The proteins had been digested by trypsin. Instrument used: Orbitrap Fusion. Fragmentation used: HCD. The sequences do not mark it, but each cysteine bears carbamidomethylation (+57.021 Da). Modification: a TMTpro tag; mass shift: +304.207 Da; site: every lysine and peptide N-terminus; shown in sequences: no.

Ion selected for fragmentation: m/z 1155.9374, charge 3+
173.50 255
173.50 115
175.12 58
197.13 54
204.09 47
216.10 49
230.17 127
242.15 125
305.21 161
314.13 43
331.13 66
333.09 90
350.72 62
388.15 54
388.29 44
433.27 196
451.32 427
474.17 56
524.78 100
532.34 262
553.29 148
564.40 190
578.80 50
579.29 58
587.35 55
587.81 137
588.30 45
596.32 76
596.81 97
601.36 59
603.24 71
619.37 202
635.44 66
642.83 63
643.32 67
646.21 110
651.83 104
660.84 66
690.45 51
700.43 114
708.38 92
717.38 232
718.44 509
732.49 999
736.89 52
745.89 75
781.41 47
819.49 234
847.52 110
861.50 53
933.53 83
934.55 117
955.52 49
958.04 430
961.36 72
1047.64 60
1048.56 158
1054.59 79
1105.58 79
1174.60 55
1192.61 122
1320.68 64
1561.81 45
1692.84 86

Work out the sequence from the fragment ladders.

The precursor appears at m/z 1155.9374 with charge 3+; its neutral mass is 3464.790 Da.

y series, read from the C-terminus, beginning at water plus a proton (19.018):
y1 451.32: +432.30 = K(+304.21)
y2 564.40: +113.08 = L/I
y3 635.44: +71.04 = A
y4 732.49: +97.05 = P
y5 847.52: +115.03 = D
y6 934.55: +87.03 = S
y7 1047.64: +113.09 = L/I
y 1692.84: +645.20 = an open gap
Difference between MH+ and the last y ion: 1772.96 = an open gap

Reading from the N-terminal end, the b series starts at a proton (1.007):
b1 433.27: +432.26 = Q with the terminal +304.21
b2 532.34: +99.07 = V
b3 619.37: +87.03 = S
b4 718.44: +99.07 = V
b5 819.49: +101.05 = T
b6 933.53: +114.04 = N
b7 1048.56: +115.03 = D
b8 1105.58: +57.02 = G
b9 1192.61: +87.03 = S
b10 1320.68: +128.07 = Q
b 1561.81: +241.13 = maybe L/I + Q; order not shown

Given the precursor mass, the b ion at 1561.81 and the y ion at 1692.84 break bonds that are 212.15 apart: maybe L/I + V; order not shown

Putting the steps together: QVSVTNDGSQ[241.13][212.15][645.20]LSDPALK. This is not a full sequence. Mass does not tell L from I, so L stands for either.

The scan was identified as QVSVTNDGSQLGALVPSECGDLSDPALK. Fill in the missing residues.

241.13 = LGA (calculated 241.143)
212.15 = LV (calculated 212.152)
645.20 = PSEC(+57.02)GD (calculated 645.206)
The whole peptide comes to 3464.795 Da, against 3464.790 measured.

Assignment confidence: 0.99
Fragment matches: y1 = 451.32, y2 = 564.40, y3 = 635.44, y4 = 732.49, y5 = 847.52, y6 = 934.55, y7 = 1047.64, y13 = 1692.84, b1 = 433.27, b2 = 532.34, b3 = 619.37, b4 = 718.44, b5 = 819.49, b6 = 933.53, b7 = 1048.56, b8 = 1105.58, b9 = 1192.61, b10 = 1320.68, b13 = 1561.81, b3-H2O = 601.36, b4-H2O = 700.43, b9-H2O = 1174.60, a4 = 690.45, internal VP = 197.13, internal TN = 216.10, internal QL = 242.15, internal PSE = 314.13, internal TND = 331.13, internal CGD = 333.09, internal TNDG = 388.15, internal PSEC = 474.17, internal PSECGD = 646.21, tag ion = 305.21